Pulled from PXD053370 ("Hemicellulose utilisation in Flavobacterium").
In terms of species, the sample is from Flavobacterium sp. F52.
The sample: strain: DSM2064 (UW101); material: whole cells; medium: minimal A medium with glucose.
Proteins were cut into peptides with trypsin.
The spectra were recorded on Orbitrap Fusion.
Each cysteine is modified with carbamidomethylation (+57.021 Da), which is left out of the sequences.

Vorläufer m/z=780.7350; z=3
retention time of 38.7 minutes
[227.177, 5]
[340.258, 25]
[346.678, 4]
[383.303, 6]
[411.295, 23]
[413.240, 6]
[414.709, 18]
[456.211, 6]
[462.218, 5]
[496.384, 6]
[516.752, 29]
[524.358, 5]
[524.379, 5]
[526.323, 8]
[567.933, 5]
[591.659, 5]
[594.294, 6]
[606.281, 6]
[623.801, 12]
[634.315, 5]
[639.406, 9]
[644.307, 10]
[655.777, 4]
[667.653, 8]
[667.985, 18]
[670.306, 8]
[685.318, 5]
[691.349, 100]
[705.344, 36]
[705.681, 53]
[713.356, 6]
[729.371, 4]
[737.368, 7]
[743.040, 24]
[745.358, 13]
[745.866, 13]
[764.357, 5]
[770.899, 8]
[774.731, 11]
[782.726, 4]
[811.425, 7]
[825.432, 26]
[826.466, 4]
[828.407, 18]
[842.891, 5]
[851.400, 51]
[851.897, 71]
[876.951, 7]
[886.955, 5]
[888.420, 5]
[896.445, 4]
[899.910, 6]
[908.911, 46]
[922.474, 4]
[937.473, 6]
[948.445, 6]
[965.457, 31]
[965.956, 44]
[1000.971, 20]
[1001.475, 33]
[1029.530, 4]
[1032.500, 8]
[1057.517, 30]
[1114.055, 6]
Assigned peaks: y5 = 594.29, y6 +P = 691.35, y7 +H = 828.41, y7++ = 414.71, y9 +GF = 1032.50, y9++ = 516.75, y11++ +VD = 623.80, y13++ +KD = 745.36, y15++ +PD = 851.40, y16++ +D = 908.91, y17++ +I = 965.46, y18++ +A = 1000.97, y18+++ = 667.65, y19++ +L = 1057.52, y19+++ = 705.34, y20++ +L = 1114.06, y20+++ = 743.04, b2 +IL = 227.18, b3 +L = 340.26, b4 +A = 411.30, b5 +I = 524.38, b6 +D = 639.41, b15++ = 825.43, y15-NH3++ = 842.89, y16-H2O++ = 899.91, a4 = 383.30, a5 = 496.38, precursor-H2O+++ = 774.73, internal LAID = 413.24, internal DPDK = 456.21, internal PDKDVD = 670.31, y18+++ M+1 = 667.99, y19+++ M+1 = 705.68, y13++ M+1 = 745.87, y15++ M+1 = 851.90, y17++ M+1 = 965.96, y18++ M+1 = 1001.48
Possible identities:
1) ILLAIDPDKDVDGFHPTNFGR	confident, 99%
Modified residues: none
Molecular formula: C106H162N28O32
Calculated monoisotopic mass: 2339.1910 Da
Neutral mass: 2339.183 Da
Order not shown by the fragments: P7-D8, K9-D10, V11-D12, G13-F14, T17-R21